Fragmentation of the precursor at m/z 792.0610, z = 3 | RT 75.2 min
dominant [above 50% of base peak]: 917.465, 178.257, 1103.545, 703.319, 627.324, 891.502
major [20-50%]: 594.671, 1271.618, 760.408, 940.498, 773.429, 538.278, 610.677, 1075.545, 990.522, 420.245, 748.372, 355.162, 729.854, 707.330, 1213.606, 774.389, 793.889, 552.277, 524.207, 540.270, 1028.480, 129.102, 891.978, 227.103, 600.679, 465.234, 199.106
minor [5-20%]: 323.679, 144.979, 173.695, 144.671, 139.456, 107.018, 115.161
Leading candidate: KREFEEGGGLPEQPLNPDFSK
How sure: 60%
Neutral mass: 2373.161 Da
What each peak is: 129.102 y1-H2O | 552.277 b10++ | 707.330 y6 | 917.465 y8 | 1075.545 a10 | 1103.545 b10 | 1271.618 y11

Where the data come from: Recorded for this sample: organism: Saccharomyces cerevisiae. Proteins were proteolysed with trypsin. The fragments were produced by HCD.